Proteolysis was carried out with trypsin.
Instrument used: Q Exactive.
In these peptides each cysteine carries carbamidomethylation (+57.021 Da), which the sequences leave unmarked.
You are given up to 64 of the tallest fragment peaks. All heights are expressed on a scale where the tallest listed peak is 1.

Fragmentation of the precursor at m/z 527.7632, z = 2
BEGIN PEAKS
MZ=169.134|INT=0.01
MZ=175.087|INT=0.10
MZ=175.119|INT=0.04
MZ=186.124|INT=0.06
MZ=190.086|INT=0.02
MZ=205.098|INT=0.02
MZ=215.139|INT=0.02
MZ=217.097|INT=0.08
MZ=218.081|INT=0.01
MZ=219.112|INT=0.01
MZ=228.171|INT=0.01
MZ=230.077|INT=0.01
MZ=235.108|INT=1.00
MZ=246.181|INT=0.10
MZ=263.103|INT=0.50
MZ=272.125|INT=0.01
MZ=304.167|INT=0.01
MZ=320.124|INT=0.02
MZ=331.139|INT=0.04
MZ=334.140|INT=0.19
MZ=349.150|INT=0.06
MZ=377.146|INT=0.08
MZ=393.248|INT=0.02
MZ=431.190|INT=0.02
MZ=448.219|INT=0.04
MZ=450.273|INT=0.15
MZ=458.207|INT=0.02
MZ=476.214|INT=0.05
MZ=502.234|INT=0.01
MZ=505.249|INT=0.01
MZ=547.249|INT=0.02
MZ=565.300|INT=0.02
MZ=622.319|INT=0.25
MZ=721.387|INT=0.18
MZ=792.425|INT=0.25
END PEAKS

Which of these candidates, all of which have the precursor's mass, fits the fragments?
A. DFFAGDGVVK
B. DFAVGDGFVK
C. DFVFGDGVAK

Choice B, DFAVGDGFVK. Match counts for b and y ions: 3 for A, 9 for B and 2 for C.

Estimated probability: 0.99
Peaks accounted for: [(246.181, "y2"), (393.248, "y3"), (450.273, "y4"), (565.300, "y5"), (622.319, "y6"), (721.387, "y7"), (792.425, "y8"), (263.103, "b2"), (334.140, "b3"), (228.171, "y2-18"), (235.108, "a2"), (205.098, "int(GF)"), (219.112, "int(FA)"), (230.077, "int(GDG)"), (272.125, "int(VGD)"), (304.167, "int(GFV)"), (320.124, "int(DGF)"), (377.146, "int(GDGF)")]